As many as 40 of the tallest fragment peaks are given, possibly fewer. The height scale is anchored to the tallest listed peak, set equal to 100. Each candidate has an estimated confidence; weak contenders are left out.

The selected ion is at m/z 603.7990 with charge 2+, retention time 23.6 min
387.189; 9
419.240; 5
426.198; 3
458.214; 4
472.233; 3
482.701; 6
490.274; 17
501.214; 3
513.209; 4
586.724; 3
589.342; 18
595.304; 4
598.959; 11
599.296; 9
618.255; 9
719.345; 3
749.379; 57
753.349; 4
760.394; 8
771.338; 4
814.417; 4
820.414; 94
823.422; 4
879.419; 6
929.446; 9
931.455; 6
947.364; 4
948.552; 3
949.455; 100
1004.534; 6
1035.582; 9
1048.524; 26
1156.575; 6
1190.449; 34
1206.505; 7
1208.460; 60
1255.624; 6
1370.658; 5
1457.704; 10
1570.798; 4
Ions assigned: y3 419.240, y4 490.274, y5 589.342, y6 749.379, y7 820.414, y8 949.455, y9 1048.524, b4 387.189, b6 618.255, y8-H2O 931.455
Putative IDs:
#1 SAVEAC[+57.0215]VAIMR	99%
Modifications: carbamidomethylation on C6 | Precursor mass error: -5.1 ppm | Precursor neutral mass: 1205.583 Da | Residues whose order the peaks leave open: S1-A2, I9-R11

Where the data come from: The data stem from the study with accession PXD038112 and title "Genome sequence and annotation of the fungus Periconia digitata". Material from Periconia digitata was analysed. Experimental condition: strain: Y3 (CNCM I-4278); material: mycelium. The digesting enzyme was trypsin. Measured on timsTOF Pro.